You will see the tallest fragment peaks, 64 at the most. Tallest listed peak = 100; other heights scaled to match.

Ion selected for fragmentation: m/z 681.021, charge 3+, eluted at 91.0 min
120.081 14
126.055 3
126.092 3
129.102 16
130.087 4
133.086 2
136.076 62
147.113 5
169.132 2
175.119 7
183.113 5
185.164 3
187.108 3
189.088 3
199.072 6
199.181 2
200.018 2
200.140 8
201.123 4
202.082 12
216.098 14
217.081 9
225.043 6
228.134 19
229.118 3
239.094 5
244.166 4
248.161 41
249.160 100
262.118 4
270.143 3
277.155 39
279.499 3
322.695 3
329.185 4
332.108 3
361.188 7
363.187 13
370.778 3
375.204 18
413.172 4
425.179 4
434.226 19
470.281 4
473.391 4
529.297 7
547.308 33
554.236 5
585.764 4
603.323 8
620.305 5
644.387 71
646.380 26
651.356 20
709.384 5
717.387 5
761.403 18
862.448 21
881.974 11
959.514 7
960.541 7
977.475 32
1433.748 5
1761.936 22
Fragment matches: 147.11 [y1 +K], 248.16 [y2 +T], 363.19 [y3 +D], 434.23 [y4 +A], 547.31 [y5 +L], 646.38 [y6 +V], 761.40 [y7 +D], 862.45 [y8 +T], 977.48 [y9 +D], 277.16 [b2 +YI], 651.36 [b5 +INF], 129.10 [y1-H2O], 130.09 [y1-NH3], 529.30 [y5-H2O], 249.16 [a2], 187.11 [int. VS], 189.09 [int. DT-CO], 199.07 [int. DT-H2O], 200.14 [int. IN-CO], 201.12 [int. LD-CO], 202.08 [int. SN], 217.08 [int. DT], 228.13 [int. IN], 229.12 [int. LD], 262.12 [int. NF], 332.11 [int. DTD], 361.19 [int. NFV], 375.20 [int. INF], 120.08 [immonium F], 136.08 [immonium Y]
Top hit: YIINFVSNLDTDVLADTK
Posterior probability: 99%
Next best: n/a
Modifications: none
Molecular formula: C92H145N21O31
Calculated mass: 2040.0415 Da
Explained intensity: 70%
Backbone bonds with an ion: 11 of 17
Protein match: Aminopeptidase N (M1AAP, O96935)
Protein positions: 832-849
Residues the ladder does not order: Y1-I2, I3-F5, V6-L9

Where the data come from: Organism: Plasmodium falciparum 3D7. Recorded for this sample: strain: 3D7; material: schizont-stage parasites (saponin-lysed infected erythrocytes); treatment: vehicle (DMSO); time: 11 hours labelling, 34 to 45 hours post-invasion; medium: RPMI 1640 with Albumax II; extract: YnMyr-labelled proteins, neutravidin enriched. The proteins were cleaved with trypsin. The instrument in this experiment was Q Exactive.